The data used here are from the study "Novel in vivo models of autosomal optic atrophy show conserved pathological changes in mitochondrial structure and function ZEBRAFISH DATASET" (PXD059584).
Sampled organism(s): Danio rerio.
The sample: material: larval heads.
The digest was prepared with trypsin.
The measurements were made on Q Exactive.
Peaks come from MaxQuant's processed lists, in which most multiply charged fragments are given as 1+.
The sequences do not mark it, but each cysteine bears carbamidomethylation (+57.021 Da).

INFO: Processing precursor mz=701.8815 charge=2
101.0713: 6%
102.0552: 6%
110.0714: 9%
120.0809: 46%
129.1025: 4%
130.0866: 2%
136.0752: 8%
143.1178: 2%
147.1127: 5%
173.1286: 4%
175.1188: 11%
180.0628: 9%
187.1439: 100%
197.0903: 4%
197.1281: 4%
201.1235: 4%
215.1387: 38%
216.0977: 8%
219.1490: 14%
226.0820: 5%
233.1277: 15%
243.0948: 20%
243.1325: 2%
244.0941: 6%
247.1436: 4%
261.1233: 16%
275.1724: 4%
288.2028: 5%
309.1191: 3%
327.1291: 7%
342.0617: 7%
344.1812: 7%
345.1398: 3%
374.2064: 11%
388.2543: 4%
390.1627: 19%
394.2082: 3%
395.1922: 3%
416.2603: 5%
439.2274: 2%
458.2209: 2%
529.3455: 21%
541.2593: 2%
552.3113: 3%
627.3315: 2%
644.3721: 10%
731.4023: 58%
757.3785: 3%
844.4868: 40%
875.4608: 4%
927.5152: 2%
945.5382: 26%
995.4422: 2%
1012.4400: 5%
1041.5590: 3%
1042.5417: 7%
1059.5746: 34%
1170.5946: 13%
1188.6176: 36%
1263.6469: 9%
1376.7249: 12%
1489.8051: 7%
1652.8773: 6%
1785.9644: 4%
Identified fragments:
175.1188	y1 +R
288.2028	y2 +I
416.2603	y3 +Q
529.3455	y4 +L
644.3721	y5 +D
731.4023	y6 +S
844.4868	y7 +L
945.5382	y8 +T
1059.5746	y9 +N
1188.6176	y10 +E
215.1387	b2 +TL
344.1812	b3 +E
458.2209	b4 +N
1041.5590	y9-H2O
1042.5417	y9-NH3
197.1281	b2-H2O
541.2593	b5-H2O
187.1439	a2
173.1286	internal-LS-CO
201.1235	internal-LS
216.0977	internal-NT
226.0820	internal-EN-H2O
243.1325	internal-LE
244.0941	internal-EN
327.1291	internal-ENT-H2O
345.1398	internal-ENT
101.0713	Imm-Q
102.0552	Imm-E
Assignment: TLENTLSDLQIR, secure, 99%
Modified residues: none; Monoisotopic mass: 1401.7464 Da; Precursor mass error: +1.5 ppm; Explained intensity: 62%; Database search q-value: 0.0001; Species: Danio rerio; Observed mass: 1401.748 Da; Stretches of unproven order: T1-L2